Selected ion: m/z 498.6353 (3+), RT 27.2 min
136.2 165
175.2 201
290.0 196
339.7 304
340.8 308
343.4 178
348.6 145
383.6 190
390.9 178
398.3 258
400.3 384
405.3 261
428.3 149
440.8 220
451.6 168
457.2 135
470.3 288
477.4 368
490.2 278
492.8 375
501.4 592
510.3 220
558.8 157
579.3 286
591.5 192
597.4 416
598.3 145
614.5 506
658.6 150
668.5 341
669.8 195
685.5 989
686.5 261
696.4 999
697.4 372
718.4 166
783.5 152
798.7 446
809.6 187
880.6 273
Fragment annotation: y1 +R 175.2 | y3 +PK 400.3 | y4 +T 501.4 | y5 +L 614.5 | y6 +A 685.5 | y6 2+ 343.4 | y7 +I 798.7 | b5 510.3 | b6 +S 597.4 | b7 +V 696.4 | b7 2+ 348.6 | b8 +I 809.6 | b8 2+ 405.3 | b9 +A 880.6 | b6-H2O 579.3 | b7-H2O 2+ 339.7 | y11 3+ or y7-H2O 2+ 390.9 | b6 isotope 598.3 | y6 isotope 686.5 | b7 isotope 697.4
Best hit: ARPNASVIALTPKR
ID confidence: 0.99
Modified residues: none
Monoisotopic mass: 1492.8838 Da
Share of listed intensity explained: 62%
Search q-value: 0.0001
Source protein: Pyruvate kinase (pyk, A0A1S1P7P5)
Location: 389-402
Organism: Methylorubrum extorquens
Neutral mass: 1492.884 Da
Residues the ladder does not order: A1-A5, P12-K13

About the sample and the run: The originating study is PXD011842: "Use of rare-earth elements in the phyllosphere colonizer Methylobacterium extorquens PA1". Species of origin: Methylorubrum extorquens PA1. Sample conditions: strain: PA1; material: bacterial cells. The protease here was trypsin. Which instrument and fragmentation? Orbitrap Fusion and HCD. Fragment m/z values are accurate only to about 0.5.